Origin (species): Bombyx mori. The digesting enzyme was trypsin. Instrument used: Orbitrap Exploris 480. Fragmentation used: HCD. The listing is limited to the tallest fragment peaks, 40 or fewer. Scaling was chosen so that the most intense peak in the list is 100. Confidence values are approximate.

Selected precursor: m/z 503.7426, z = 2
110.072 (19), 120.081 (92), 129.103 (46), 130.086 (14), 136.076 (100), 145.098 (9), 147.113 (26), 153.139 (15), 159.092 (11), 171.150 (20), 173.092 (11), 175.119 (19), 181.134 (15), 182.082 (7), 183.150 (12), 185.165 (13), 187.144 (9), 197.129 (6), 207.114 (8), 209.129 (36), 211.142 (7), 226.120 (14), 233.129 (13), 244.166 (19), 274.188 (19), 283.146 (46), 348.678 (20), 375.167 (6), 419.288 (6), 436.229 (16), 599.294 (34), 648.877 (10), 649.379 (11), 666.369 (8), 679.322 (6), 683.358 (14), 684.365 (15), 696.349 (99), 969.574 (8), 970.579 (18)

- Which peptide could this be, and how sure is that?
  YFPYNFR
Certainty: 0.98
Other possibilities: -

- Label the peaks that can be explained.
  y1 175.119
y3 436.229
y4 599.294
y5 696.349
y5^2 348.678
y5-NH3 679.322
a2 283.146
PYN internal 375.167
imm(F) 120.081
imm(Y) 136.076

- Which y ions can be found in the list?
  y1, y3, y4 and y5.